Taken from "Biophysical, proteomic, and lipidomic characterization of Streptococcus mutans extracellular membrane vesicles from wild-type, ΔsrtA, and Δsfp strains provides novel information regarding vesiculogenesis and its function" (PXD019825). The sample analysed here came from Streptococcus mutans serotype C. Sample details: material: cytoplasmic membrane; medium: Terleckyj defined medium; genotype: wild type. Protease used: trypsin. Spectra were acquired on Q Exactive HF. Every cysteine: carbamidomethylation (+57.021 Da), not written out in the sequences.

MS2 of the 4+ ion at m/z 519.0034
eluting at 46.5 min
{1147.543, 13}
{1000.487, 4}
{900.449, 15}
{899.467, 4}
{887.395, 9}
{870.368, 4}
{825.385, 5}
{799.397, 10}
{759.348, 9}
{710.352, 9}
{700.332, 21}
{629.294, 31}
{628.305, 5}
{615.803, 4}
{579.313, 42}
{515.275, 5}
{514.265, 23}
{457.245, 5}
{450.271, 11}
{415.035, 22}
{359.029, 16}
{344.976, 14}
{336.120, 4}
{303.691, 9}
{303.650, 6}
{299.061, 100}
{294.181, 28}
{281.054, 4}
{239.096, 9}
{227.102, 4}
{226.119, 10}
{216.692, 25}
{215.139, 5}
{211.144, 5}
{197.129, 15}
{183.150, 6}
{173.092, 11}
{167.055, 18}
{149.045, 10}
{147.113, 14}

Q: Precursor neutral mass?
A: Multiplying (m/z − 1.00728) by 4 gives a neutral mass of 2071.984 Da.

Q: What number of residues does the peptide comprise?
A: A total of 18 residues.

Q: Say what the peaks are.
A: 147.11 [y1 +K], 294.18 [y2 +F], 457.25 [y3 +Y], 514.27 [y4 +G], 629.29 [y5 +N(+0.98)], 700.33 [y6 +A], 799.40 [y7 +V], 900.45 [y8 +T], 615.80 [y11^2+ +SDK], 450.27 [b4-18], 579.31 [b5-18], 710.35 [b6-18], 825.39 [b7-18], 215.14 [a2], 336.12 [int N(+0.98)GY]

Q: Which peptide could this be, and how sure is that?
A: EIKPEMDSDKTVAN(+0.98)GYFK, 98%